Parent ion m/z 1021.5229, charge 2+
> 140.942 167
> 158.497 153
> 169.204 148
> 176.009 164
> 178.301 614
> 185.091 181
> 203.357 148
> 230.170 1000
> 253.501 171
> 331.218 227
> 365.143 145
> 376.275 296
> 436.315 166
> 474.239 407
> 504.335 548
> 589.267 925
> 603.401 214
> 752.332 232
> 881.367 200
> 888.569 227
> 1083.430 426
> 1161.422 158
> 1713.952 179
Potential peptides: {"[TMT6plex]-EDDYESDAATIVQK[TMT6plex]": "99%"}
Mods: a TMT 6/10/11-plex tag on the N-terminus and a TMT 6/10/11-plex tag on K14; Formula: C82[13C]8H142N18[15N]2O33; Calculated monoisotopic mass: 2041.0257 Da; Intensity explained: 66%; Bonds covered: 9 of 13; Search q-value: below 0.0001; From protein: E3 ubiquitin-protein ligase UBR4 (Ubr4, A2AN08); Protein's organism: Mus musculus; Neutral mass: 2041.031 Da; Order not shown by the fragments: E1-D2, S6-D7, A9-I11
Annotated peaks:
- 230.170: whole tag
- 331.218: a1+
- 376.275: y1+
- 474.239: b2+
- 504.335: y2+
- 589.267: b3+
- 603.401: y3+
- 752.332: b4+
- 881.367: b5+
- 888.569: y6+
- 1083.430: b7+

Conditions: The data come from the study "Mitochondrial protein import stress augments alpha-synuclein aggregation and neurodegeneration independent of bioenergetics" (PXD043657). The biological material was derived from Mus musculus. Sample details: material: spinal cord, Triton X-100 insoluble fraction; extract: 0.5% Triton X-100 insoluble fraction. The protease used was trypsin. Instrument = Orbitrap Fusion Lumos.